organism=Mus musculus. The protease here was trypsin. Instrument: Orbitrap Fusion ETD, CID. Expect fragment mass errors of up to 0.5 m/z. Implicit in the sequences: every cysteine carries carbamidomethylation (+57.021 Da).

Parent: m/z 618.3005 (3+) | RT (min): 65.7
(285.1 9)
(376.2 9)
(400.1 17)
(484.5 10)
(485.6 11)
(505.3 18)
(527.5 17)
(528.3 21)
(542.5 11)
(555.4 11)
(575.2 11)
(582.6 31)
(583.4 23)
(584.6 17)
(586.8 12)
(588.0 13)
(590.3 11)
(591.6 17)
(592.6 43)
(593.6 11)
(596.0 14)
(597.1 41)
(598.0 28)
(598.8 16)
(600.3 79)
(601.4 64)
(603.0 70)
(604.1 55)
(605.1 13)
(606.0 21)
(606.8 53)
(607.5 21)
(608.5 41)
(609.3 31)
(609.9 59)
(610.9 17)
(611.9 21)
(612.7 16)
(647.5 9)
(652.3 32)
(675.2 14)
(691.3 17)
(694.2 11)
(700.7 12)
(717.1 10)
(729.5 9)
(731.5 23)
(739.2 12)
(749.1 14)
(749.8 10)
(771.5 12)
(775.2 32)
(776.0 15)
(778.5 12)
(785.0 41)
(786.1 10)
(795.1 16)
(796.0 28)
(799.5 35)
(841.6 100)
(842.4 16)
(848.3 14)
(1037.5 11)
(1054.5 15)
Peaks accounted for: {"376.2": "y4", "505.3": "y5", "652.3": "y6", "799.5": "y7", "749.8": "y13^2", "785.0": "y14^2", "841.6": "y15^2", "285.1": "b2", "608.5": "b5", "778.5": "b7", "1054.5": "b9", "675.2": "b11^2", "775.2": "b13^2", "590.3": "b5-H2O", "592.6": "b10-H2O^2", "612.7": "p-H2O^3"}
Potential peptides: {"[Carbamyl]-QLADHLGFEFFEASAK": "highly likely, 90%"}
Chemical formula: C85H121N21O26 | Monoisotopic mass: 1851.8792 Da | Precursor error: +0.3 ppm | Matched intensity: 29% | Protein's organism: Mus musculus | Measured neutral mass: 1851.880 Da